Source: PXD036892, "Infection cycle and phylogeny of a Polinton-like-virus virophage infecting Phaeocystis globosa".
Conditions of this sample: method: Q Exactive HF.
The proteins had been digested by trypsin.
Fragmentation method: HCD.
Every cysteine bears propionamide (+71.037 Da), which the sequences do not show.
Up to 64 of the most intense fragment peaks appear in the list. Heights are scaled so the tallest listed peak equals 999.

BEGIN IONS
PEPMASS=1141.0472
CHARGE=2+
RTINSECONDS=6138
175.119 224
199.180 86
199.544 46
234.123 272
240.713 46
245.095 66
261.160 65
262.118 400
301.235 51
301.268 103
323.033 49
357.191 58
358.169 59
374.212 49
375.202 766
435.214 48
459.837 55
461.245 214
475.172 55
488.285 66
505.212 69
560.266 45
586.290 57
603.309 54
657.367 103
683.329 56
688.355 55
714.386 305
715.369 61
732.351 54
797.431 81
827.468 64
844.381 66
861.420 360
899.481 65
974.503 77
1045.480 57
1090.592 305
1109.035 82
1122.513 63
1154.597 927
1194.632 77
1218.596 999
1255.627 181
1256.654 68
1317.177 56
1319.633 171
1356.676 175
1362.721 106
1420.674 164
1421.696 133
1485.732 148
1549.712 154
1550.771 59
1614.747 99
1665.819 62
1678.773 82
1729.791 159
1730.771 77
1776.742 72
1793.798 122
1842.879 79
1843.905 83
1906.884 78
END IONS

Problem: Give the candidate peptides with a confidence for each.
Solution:
1. NFILDEETTPM(ox)IM(ox)GPVSAQR [99%]

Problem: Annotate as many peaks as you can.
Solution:
y(1)+: 175.119
a(2)+: 234.123
b(2)-NH3+: 245.095
int(FI): 261.160
b(2)+: 262.118
b(3)-H2O+: 357.191
y(3)+: 374.212
b(3)+: 375.202
y(4)+: 461.245
b(4)+: 488.285
int(PM(ox)IM(ox)): 505.212
b(5)-NH3+: 586.290
b(5)+: 603.309
y(6)+: 657.367
y(7)+: 714.386
b(6)+: 732.351
y(8)+: 861.420
y(9)+: 974.503
b(9)-H2O+: 1045.480
p-CH4SO++: 1109.035
y(11)-CH4SO+: 1154.597
y(11)+: 1218.596
y(12)+: 1319.633
b(12)+: 1420.674
y(14)-CH4SO+: 1485.732
y(14)+: 1549.712
y(15)+: 1678.773
y(16)-CH4SO+: 1729.791
y(16)+: 1793.798
y(17)-CH4SO+: 1842.879
y(17)+: 1906.884

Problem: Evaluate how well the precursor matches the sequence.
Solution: Theoretical m/z = 1141.0456, thus error = +1.4 ppm.